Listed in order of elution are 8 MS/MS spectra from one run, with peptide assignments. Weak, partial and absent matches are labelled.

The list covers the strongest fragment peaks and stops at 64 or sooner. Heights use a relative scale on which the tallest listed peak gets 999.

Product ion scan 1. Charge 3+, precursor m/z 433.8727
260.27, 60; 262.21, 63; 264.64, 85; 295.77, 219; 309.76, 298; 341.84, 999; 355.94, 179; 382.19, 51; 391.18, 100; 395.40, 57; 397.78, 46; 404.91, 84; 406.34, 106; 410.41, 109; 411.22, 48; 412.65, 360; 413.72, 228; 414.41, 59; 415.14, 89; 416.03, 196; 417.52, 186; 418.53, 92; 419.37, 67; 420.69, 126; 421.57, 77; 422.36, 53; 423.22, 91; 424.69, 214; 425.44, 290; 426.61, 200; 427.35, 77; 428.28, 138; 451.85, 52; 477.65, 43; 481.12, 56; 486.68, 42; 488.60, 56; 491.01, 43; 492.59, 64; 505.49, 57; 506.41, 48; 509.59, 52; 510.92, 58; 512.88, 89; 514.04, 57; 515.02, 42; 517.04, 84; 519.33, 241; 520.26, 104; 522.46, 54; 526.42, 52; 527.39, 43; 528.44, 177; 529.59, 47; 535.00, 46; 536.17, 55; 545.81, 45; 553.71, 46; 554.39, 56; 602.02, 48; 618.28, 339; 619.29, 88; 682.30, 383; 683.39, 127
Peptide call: PM[Oxidation]HHVPGHESR
Confidence: 0.98
Lower-ranked matches: nothing close
Calculated mass: 1298.5938 Da
Identified fragments:
260.27, 60 [none]; 262.21, 63 [y2+]; 264.64, 85 [y4++]; 295.77, 219 [none]; 309.76, 298 [b5++]; 341.84, 999 [y6++]; 355.94, 179 [none]; 382.19, 51 [b3+]; 391.18, 100 [y3+]; 395.40, 57 [none]; 397.78, 46 [none]; 404.91, 84 [none]; 406.34, 106 [none]; 410.41, 109 [none]; 411.22, 48 [none]; 412.65, 360 [none]; 413.72, 228 [none]; 414.41, 59 [none]; 415.14, 89 [none]; 416.03, 196 [none]; 417.52, 186 [none]; 418.53, 92 [none]; 419.37, 67 [none]; 420.69, 126 [none]; 421.57, 77 [none]; 422.36, 53 [none]; 423.22, 91 [none]; 424.69, 214 [none]; 425.44, 290 [none]; 426.61, 200 [none]; 427.35, 77 [none]; 428.28, 138 [none]; 451.85, 52 [none]; 477.65, 43 [none]; 481.12, 56 [none]; 486.68, 42 [none]; 488.60, 56 [none]; 491.01, 43 [none]; 492.59, 64 [none]; 505.49, 57 [none]; 506.41, 48 [none]; 509.59, 52 [none]; 510.92, 58 [none]; 512.88, 89 [none]; 514.04, 57 [none]; 515.02, 42 [none]; 517.04, 84 [none]; 519.33, 241 [none]; 520.26, 104 [none]; 522.46, 54 [none]; 526.42, 52 [none]; 527.39, 43 [none]; 528.44, 177 [y9++]; 529.59, 47 [none]; 535.00, 46 [none]; 536.17, 55 [none]; 545.81, 45 [none]; 553.71, 46 [none]; 554.39, 56 [none]; 602.02, 48 [none]; 618.28, 339 [b5+]; 619.29, 88 [b5+ 13C]; 682.30, 383 [y6+]; 683.39, 127 [y6+ 13C]

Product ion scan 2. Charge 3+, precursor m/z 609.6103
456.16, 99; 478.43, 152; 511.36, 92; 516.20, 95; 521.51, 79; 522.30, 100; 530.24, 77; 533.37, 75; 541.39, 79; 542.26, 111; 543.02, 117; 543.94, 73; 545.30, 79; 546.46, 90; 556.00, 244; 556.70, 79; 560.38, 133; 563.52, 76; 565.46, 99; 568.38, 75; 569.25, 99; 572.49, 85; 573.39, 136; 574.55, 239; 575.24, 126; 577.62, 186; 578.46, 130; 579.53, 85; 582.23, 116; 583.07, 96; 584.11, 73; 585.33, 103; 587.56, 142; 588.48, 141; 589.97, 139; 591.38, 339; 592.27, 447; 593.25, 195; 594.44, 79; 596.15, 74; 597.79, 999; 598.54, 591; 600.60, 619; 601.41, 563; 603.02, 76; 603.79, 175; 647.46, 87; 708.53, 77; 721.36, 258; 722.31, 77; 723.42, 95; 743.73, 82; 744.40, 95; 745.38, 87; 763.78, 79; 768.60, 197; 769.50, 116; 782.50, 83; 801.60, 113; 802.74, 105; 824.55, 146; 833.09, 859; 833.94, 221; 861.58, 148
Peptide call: QEHSGSEEAQKPNLEGS
Confidence: 0.45
Lower-ranked matches: nothing close
Identified fragments:
456.16, 99 [none]; 478.43, 152 [b9++]; 511.36, 92 [none]; 516.20, 95 [none]; 521.51, 79 [none]; 522.30, 100 [none]; 530.24, 77 [none]; 533.37, 75 [none]; 541.39, 79 [none]; 542.26, 111 [b10++]; 543.02, 117 [none]; 543.94, 73 [none]; 545.30, 79 [none]; 546.46, 90 [none]; 556.00, 244 [none]; 556.70, 79 [none]; 560.38, 133 [none]; 563.52, 76 [none]; 565.46, 99 [none]; 568.38, 75 [none]; 569.25, 99 [none]; 572.49, 85 [none]; 573.39, 136 [none]; 574.55, 239 [none]; 575.24, 126 [none]; 577.62, 186 [none]; 578.46, 130 [none]; 579.53, 85 [none]; 582.23, 116 [none]; 583.07, 96 [none]; 584.11, 73 [none]; 585.33, 103 [none]; 587.56, 142 [none]; 588.48, 141 [none]; 589.97, 139 [none]; 591.38, 339 [none]; 592.27, 447 [none]; 593.25, 195 [none]; 594.44, 79 [none]; 596.15, 74 [none]; 597.79, 999 [none]; 598.54, 591 [none]; 600.60, 619 [none]; 601.41, 563 [none]; 603.02, 76 [none]; 603.79, 175 [none]; 647.46, 87 [none]; 708.53, 77 [none]; 721.36, 258 [none]; 722.31, 77 [none]; 723.42, 95 [none]; 743.73, 82 [none]; 744.40, 95 [y7+]; 745.38, 87 [none]; 763.78, 79 [none]; 768.60, 197 [b14++]; 769.50, 116 [none]; 782.50, 83 [none]; 801.60, 113 [none]; 802.74, 105 [none]; 824.55, 146 [none]; 833.09, 859 [b15++]; 833.94, 221 [none]; 861.58, 148 [b16++]

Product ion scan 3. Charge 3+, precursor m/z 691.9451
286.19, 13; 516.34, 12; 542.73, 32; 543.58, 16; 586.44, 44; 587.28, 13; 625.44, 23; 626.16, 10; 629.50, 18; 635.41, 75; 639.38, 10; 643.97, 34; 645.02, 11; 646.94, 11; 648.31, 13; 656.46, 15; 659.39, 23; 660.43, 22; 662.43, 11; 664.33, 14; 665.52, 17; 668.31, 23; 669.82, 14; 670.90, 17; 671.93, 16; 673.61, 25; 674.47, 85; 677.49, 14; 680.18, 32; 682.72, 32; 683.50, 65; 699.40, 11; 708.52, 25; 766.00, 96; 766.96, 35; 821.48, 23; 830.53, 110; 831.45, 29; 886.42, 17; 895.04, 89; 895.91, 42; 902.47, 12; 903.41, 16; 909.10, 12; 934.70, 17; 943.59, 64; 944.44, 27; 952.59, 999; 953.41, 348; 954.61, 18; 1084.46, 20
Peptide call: AVDEEDEDSPSEC[Carbamidomethyl]HTPEK
Confidence: 0.90
Lower-ranked matches: nothing close
Calculated mass: 2072.8117 Da
Identified fragments:
286.19, 13 [none]; 516.34, 12 [none]; 542.73, 32 [y9++]; 543.58, 16 [none]; 586.44, 44 [y10++]; 587.28, 13 [none]; 625.44, 23 [none]; 626.16, 10 [none]; 629.50, 18 [none]; 635.41, 75 [none]; 639.38, 10 [none]; 643.97, 34 [none]; 645.02, 11 [none]; 646.94, 11 [none]; 648.31, 13 [none]; 656.46, 15 [none]; 659.39, 23 [b6+]; 660.43, 22 [none]; 662.43, 11 [none]; 664.33, 14 [none]; 665.52, 17 [none]; 668.31, 23 [none]; 669.82, 14 [none]; 670.90, 17 [none]; 671.93, 16 [none]; 673.61, 25 [none]; 674.47, 85 [none]; 677.49, 14 [none]; 680.18, 32 [none]; 682.72, 32 [none]; 683.50, 65 [none]; 699.40, 11 [none]; 708.52, 25 [y12++]; 766.00, 96 [y13++]; 766.96, 35 [none]; 821.48, 23 [y14-H2O++]; 830.53, 110 [y14++]; 831.45, 29 [none]; 886.42, 17 [none]; 895.04, 89 [y15++]; 895.91, 42 [none]; 902.47, 12 [none]; 903.41, 16 [none]; 909.10, 12 [none]; 934.70, 17 [none]; 943.59, 64 [none]; 944.44, 27 [none]; 952.59, 999 [y16++]; 953.41, 348 [none]; 954.61, 18 [none]; 1084.46, 20 [y9+]

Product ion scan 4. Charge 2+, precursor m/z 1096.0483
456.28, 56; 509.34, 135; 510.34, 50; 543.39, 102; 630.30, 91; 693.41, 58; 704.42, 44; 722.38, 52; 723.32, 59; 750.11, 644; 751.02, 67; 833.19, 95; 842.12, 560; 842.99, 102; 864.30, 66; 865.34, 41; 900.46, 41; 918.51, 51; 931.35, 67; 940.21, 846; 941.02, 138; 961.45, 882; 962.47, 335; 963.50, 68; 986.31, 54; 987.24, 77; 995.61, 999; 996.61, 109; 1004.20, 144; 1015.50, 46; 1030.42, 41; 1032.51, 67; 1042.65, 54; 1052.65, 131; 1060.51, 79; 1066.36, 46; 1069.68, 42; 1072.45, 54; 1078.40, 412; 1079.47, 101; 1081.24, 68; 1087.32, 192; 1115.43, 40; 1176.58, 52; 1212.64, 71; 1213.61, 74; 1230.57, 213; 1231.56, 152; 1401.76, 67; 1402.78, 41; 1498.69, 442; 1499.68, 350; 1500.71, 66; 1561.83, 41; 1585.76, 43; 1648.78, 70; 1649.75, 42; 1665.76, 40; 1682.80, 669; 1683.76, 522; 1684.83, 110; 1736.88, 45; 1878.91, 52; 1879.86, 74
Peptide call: SPQPVPSPRPQSQPPHSSPSP
Confidence: 0.85
Lower-ranked matches: nothing close
Calculated mass: 2190.0818 Da
Identified fragments:
456.28, 56 [y5-H2O+]; 509.34, 135 [b5+]; 510.34, 50 [b5+ 13C]; 543.39, 102 [none]; 630.30, 91 [b12++]; 693.41, 58 [b7+]; 704.42, 44 [none]; 722.38, 52 [none]; 723.32, 59 [none]; 750.11, 644 [y14++]; 751.02, 67 [none]; 833.19, 95 [y16-H2O++]; 842.12, 560 [y16++]; 842.99, 102 [none]; 864.30, 66 [none]; 865.34, 41 [none]; 900.46, 41 [none]; 918.51, 51 [a9+]; 931.35, 67 [none]; 940.21, 846 [y18++]; 941.02, 138 [none]; 961.45, 882 [none]; 962.47, 335 [none]; 963.50, 68 [none]; 986.31, 54 [none]; 987.24, 77 [none]; 995.61, 999 [none]; 996.61, 109 [none]; 1004.20, 144 [y19++]; 1015.50, 46 [a10+]; 1030.42, 41 [none]; 1032.51, 67 [none]; 1042.65, 54 [none]; 1052.65, 131 [y20++]; 1060.51, 79 [none]; 1066.36, 46 [none]; 1069.68, 42 [none]; 1072.45, 54 [none]; 1078.40, 412 [none]; 1079.47, 101 [none]; 1081.24, 68 [none]; 1087.32, 192 [p-H2O++]; 1115.43, 40 [none]; 1176.58, 52 [none]; 1212.64, 71 [none]; 1213.61, 74 [none]; 1230.57, 213 [a12+]; 1231.56, 152 [none]; 1401.76, 67 [y13+]; 1402.78, 41 [y13+ 13C]; 1498.69, 442 [y14+]; 1499.68, 350 [y14+ 13C]; 1500.71, 66 [none]; 1561.83, 41 [none]; 1585.76, 43 [y15+]; 1648.78, 70 [none]; 1649.75, 42 [none]; 1665.76, 40 [y16-NH3+]; 1682.80, 669 [y16+]; 1683.76, 522 [y16+ 13C]; 1684.83, 110 [none]; 1736.88, 45 [none]; 1878.91, 52 [y18+]; 1879.86, 74 [y18+ 13C]

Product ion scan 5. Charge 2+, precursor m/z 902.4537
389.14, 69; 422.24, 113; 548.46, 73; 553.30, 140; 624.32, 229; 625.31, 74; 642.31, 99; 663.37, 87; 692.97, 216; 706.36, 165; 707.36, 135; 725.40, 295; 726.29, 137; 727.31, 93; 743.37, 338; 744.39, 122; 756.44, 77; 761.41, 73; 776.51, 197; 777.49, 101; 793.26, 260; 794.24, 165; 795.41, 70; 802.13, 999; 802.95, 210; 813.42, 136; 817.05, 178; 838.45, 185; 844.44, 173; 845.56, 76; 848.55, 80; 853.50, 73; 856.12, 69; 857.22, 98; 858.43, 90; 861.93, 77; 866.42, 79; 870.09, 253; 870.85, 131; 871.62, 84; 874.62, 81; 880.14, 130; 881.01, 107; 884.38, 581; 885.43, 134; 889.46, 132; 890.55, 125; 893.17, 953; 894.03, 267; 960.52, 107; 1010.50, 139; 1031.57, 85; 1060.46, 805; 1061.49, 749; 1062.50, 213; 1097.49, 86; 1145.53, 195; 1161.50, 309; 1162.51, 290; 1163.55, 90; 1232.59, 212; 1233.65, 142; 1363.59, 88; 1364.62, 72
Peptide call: SLPAAMATPAVSGSN[Deamidated]SVSR
Confidence: 0.80
Lower-ranked matches: nothing close
Identified fragments:
389.14, 69 [none]; 422.24, 113 [b5-H2O+]; 548.46, 73 [none]; 553.30, 140 [b6-H2O+]; 624.32, 229 [b7-H2O+]; 625.31, 74 [b7-H2O+ 13C]; 642.31, 99 [b7+]; 663.37, 87 [none]; 692.97, 216 [none]; 706.36, 165 [none]; 707.36, 135 [none]; 725.40, 295 [b8-H2O+]; 726.29, 137 [b8-H2O+ 13C]; 727.31, 93 [none]; 743.37, 338 [b8+]; 744.39, 122 [b8+ 13C]; 756.44, 77 [none]; 761.41, 73 [none]; 776.51, 197 [none]; 777.49, 101 [none]; 793.26, 260 [none]; 794.24, 165 [none]; 795.41, 70 [none]; 802.13, 999 [y17++]; 802.95, 210 [none]; 813.42, 136 [none]; 817.05, 178 [none]; 838.45, 185 [none]; 844.44, 173 [none]; 845.56, 76 [none]; 848.55, 80 [none]; 853.50, 73 [none]; 856.12, 69 [none]; 857.22, 98 [none]; 858.43, 90 [none]; 861.93, 77 [none]; 866.42, 79 [none]; 870.09, 253 [none]; 870.85, 131 [none]; 871.62, 84 [none]; 874.62, 81 [none]; 880.14, 130 [none]; 881.01, 107 [none]; 884.38, 581 [none]; 885.43, 134 [none]; 889.46, 132 [none]; 890.55, 125 [none]; 893.17, 953 [none]; 894.03, 267 [none]; 960.52, 107 [none]; 1010.50, 139 [b11+]; 1031.57, 85 [none]; 1060.46, 805 [none]; 1061.49, 749 [y11+]; 1062.50, 213 [y11+ 13C]; 1097.49, 86 [b12+]; 1145.53, 195 [y12-NH3+]; 1161.50, 309 [none]; 1162.51, 290 [none]; 1163.55, 90 [none]; 1232.59, 212 [none]; 1233.65, 142 [none]; 1363.59, 88 [none]; 1364.62, 72 [none]

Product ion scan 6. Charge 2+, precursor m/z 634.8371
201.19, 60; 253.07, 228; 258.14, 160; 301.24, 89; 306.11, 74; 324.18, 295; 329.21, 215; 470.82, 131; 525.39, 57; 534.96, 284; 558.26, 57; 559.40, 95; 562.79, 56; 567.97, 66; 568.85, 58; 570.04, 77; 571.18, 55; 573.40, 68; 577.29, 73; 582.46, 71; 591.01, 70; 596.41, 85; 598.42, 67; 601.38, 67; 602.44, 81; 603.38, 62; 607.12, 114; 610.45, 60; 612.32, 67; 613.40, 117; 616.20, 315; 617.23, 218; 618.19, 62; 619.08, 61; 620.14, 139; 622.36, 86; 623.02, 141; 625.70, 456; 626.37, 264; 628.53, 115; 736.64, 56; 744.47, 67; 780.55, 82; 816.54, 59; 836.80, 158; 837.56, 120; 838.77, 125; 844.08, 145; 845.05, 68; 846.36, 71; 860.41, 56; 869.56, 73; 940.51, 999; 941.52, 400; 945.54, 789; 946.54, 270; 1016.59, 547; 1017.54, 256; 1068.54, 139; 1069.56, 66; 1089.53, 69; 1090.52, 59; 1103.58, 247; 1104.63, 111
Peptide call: SLGAPVLHAVASM[Oxidation]
Confidence: 0.99
Lower-ranked matches: nothing close
Calculated mass: 1267.6595 Da
Identified fragments:
201.19, 60 [b2+]; 253.07, 228 [y2+]; 258.14, 160 [b3+]; 301.24, 89 [a4+]; 306.11, 74 [y3-H2O+]; 324.18, 295 [y3+]; 329.21, 215 [b4+]; 470.82, 131 [y9++]; 525.39, 57 [b6+]; 534.96, 284 [y11++]; 558.26, 57 [none]; 559.40, 95 [none]; 562.79, 56 [none]; 567.97, 66 [none]; 568.85, 58 [none]; 570.04, 77 [none]; 571.18, 55 [none]; 573.40, 68 [none]; 577.29, 73 [none]; 582.46, 71 [none]; 591.01, 70 [none]; 596.41, 85 [none]; 598.42, 67 [none]; 601.38, 67 [none]; 602.44, 81 [none]; 603.38, 62 [none]; 607.12, 114 [none]; 610.45, 60 [a7+]; 612.32, 67 [none]; 613.40, 117 [none]; 616.20, 315 [none]; 617.23, 218 [none]; 618.19, 62 [none]; 619.08, 61 [none]; 620.14, 139 [none]; 622.36, 86 [none]; 623.02, 141 [none]; 625.70, 456 [p-H2O++]; 626.37, 264 [none]; 628.53, 115 [none]; 736.64, 56 [none]; 744.47, 67 [y7+]; 780.55, 82 [none]; 816.54, 59 [none]; 836.80, 158 [none]; 837.56, 120 [none]; 838.77, 125 [none]; 844.08, 145 [none]; 845.05, 68 [none]; 846.36, 71 [b9+]; 860.41, 56 [none]; 869.56, 73 [none]; 940.51, 999 [y9+]; 941.52, 400 [y9+ 13C]; 945.54, 789 [b10+]; 946.54, 270 [b10+ 13C]; 1016.59, 547 [b11+]; 1017.54, 256 [b11+ 13C]; 1068.54, 139 [y11+]; 1069.56, 66 [y11+ 13C]; 1089.53, 69 [none]; 1090.52, 59 [none]; 1103.58, 247 [b12+]; 1104.63, 111 [b12+ 13C]

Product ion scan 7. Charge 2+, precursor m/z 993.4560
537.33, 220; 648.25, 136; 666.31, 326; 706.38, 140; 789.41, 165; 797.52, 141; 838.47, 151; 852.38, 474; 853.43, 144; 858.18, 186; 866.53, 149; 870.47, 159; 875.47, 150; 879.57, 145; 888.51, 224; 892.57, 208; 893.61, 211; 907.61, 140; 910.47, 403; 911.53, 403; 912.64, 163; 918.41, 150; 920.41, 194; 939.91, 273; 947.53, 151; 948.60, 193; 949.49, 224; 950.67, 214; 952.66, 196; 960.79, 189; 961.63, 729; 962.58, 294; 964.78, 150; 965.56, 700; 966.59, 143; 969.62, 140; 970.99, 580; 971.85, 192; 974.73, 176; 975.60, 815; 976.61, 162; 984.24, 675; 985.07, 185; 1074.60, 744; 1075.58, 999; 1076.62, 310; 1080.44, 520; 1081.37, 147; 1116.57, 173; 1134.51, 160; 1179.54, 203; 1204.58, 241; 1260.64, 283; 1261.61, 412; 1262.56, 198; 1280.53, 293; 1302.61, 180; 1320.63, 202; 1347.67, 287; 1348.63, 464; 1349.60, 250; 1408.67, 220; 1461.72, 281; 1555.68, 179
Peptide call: TTDIFQTVDLWEGKDM[Oxidation]A
Confidence: 0.90
Lower-ranked matches: nothing close
Calculated mass: 1984.9088 Da
Identified fragments:
537.33, 220 [y5+]; 648.25, 136 [y6-H2O+]; 666.31, 326 [y6+]; 706.38, 140 [b6+]; 789.41, 165 [b7-H2O+]; 797.52, 141 [none]; 838.47, 151 [none]; 852.38, 474 [y7+]; 853.43, 144 [y7+ 13C]; 858.18, 186 [none]; 866.53, 149 [none]; 870.47, 159 [none]; 875.47, 150 [b15++]; 879.57, 145 [none]; 888.51, 224 [b8-H2O+]; 892.57, 208 [y15++]; 893.61, 211 [none]; 907.61, 140 [none]; 910.47, 403 [none]; 911.53, 403 [none]; 912.64, 163 [none]; 918.41, 150 [none]; 920.41, 194 [none]; 939.91, 273 [none]; 947.53, 151 [none]; 948.60, 193 [none]; 949.49, 224 [none]; 950.67, 214 [none]; 952.66, 196 [none]; 960.79, 189 [none]; 961.63, 729 [none]; 962.58, 294 [none]; 964.78, 150 [none]; 965.56, 700 [y8+]; 966.59, 143 [y8+ 13C]; 969.62, 140 [none]; 970.99, 580 [none]; 971.85, 192 [none]; 974.73, 176 [none]; 975.60, 815 [none]; 976.61, 162 [none]; 984.24, 675 [p-H2O++]; 985.07, 185 [none]; 1074.60, 744 [none]; 1075.58, 999 [none]; 1076.62, 310 [none]; 1080.44, 520 [y9+]; 1081.37, 147 [y9+ 13C]; 1116.57, 173 [b10-H2O+]; 1134.51, 160 [b10+]; 1179.54, 203 [y10+]; 1204.58, 241 [none]; 1260.64, 283 [none]; 1261.61, 412 [none]; 1262.56, 198 [none]; 1280.53, 293 [y11+]; 1302.61, 180 [b11-H2O+]; 1320.63, 202 [b11+]; 1347.67, 287 [none]; 1348.63, 464 [none]; 1349.60, 250 [none]; 1408.67, 220 [y12+]; 1461.72, 281 [none]; 1555.68, 179 [y13+]

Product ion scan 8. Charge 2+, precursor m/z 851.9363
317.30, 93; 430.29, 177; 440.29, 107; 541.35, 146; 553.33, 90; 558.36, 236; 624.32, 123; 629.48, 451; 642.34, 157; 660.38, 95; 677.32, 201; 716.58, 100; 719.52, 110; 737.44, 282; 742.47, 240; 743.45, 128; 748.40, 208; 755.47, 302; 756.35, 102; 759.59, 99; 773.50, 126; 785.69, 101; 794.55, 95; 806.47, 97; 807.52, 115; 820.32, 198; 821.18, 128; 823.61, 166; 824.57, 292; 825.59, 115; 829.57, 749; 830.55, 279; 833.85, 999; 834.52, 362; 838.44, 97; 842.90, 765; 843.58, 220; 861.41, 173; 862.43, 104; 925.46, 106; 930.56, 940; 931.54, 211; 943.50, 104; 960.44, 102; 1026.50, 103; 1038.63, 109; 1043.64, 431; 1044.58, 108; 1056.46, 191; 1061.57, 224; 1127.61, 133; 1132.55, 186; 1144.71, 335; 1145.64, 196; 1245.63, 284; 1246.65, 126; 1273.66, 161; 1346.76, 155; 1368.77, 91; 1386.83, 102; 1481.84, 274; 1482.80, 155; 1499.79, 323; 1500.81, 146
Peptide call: EEAQLATVLAYALSSH
Confidence: 0.90
Lower-ranked matches: nothing close
Calculated mass: 1701.8574 Da
Identified fragments:
317.30, 93 [none]; 430.29, 177 [a4+]; 440.29, 107 [none]; 541.35, 146 [none]; 553.33, 90 [b5-H2O+]; 558.36, 236 [none]; 624.32, 123 [b6-H2O+]; 629.48, 451 [none]; 642.34, 157 [b6+]; 660.38, 95 [none]; 677.32, 201 [y6+]; 716.58, 100 [none]; 719.52, 110 [none]; 737.44, 282 [none]; 742.47, 240 [none]; 743.45, 128 [none]; 748.40, 208 [y7+]; 755.47, 302 [none]; 756.35, 102 [none]; 759.59, 99 [none]; 773.50, 126 [none]; 785.69, 101 [none]; 794.55, 95 [none]; 806.47, 97 [none]; 807.52, 115 [none]; 820.32, 198 [none]; 821.18, 128 [none]; 823.61, 166 [none]; 824.57, 292 [none]; 825.59, 115 [none]; 829.57, 749 [none]; 830.55, 279 [none]; 833.85, 999 [none]; 834.52, 362 [none]; 838.44, 97 [none]; 842.90, 765 [p-H2O++]; 843.58, 220 [none]; 861.41, 173 [y8+]; 862.43, 104 [y8+ 13C]; 925.46, 106 [none]; 930.56, 940 [none]; 931.54, 211 [none]; 943.50, 104 [none]; 960.44, 102 [y9+]; 1026.50, 103 [b10+]; 1038.63, 109 [none]; 1043.64, 431 [none]; 1044.58, 108 [none]; 1056.46, 191 [none]; 1061.57, 224 [y10+]; 1127.61, 133 [none]; 1132.55, 186 [y11+]; 1144.71, 335 [none]; 1145.64, 196 [none]; 1245.63, 284 [y12+]; 1246.65, 126 [y12+ 13C]; 1273.66, 161 [none]; 1346.76, 155 [none]; 1368.77, 91 [none]; 1386.83, 102 [none]; 1481.84, 274 [none]; 1482.80, 155 [none]; 1499.79, 323 [none]; 1500.81, 146 [none]

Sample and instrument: The instrument in this experiment was Orbitrap Fusion ETD; ions were fragmented by CID. Fragment tolerance: 0.5 m/z. The peptides are synthetic standards.